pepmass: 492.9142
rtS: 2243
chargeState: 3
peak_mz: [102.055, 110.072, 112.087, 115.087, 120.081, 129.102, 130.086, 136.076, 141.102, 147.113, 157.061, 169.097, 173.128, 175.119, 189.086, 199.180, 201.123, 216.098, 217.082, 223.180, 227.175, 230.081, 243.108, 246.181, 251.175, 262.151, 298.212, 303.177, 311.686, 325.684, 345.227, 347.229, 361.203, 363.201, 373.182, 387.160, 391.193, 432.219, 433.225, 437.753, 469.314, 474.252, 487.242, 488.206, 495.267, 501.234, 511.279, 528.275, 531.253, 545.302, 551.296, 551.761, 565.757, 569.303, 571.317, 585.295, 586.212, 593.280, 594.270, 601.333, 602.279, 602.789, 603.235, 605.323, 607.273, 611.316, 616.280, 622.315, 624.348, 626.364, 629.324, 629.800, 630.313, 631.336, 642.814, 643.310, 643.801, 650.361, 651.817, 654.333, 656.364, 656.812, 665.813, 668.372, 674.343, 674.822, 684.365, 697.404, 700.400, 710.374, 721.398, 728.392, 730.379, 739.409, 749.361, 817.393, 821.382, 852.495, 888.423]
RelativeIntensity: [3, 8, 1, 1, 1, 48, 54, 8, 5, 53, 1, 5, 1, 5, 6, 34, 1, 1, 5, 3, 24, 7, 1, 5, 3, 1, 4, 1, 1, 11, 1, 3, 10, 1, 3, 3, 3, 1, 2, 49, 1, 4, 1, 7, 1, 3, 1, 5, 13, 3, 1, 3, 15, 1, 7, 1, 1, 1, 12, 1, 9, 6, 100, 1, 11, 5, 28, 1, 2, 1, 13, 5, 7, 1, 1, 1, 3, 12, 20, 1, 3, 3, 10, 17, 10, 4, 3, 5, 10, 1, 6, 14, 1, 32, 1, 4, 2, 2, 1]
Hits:
1. SERDDLREETVK - very high
Mods: none | Elemental formula: C59H101N19O25 | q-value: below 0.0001 | Measured neutral mass: 1475.721 Da
Peak annotations: 102.055 is imm(E); 112.087 is imm(R-17); 129.102 is y1-18; 130.086 is y1-17; 147.113 is y1; 173.128 is internal-TV-28; 189.086 is a2; 201.123 is internal-TV; 217.082 is b2; 246.181 is y2; 347.229 is y3; 373.182 is b3; 387.160 is internal-RDD; 437.753 is y7^2; 487.242 is precursor-17^3; 488.206 is b4; 495.267 is y8^2; 501.234 is b8^2; 528.275 is internal-LREE; 565.757 is b9^2; 586.212 is b5-17; 603.235 is b5; 607.273 is b10-18^2; 616.280 is b10^2; 622.315 is y10-17^2; 656.812 is b11-18^2; 665.813 is b11^2

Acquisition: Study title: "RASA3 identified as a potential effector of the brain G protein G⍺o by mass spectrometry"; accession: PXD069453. Species of origin: Mus musculus. The sample: material: whole brain lysate immunoprecipitate; treatment: anti-Gαo IP, GTPγS; dose: 100 µM nucleotide; extract: gel plug in-gel tryptic digest. The proteins had been digested by trypsin. Spectrometer: Q Exactive Plus.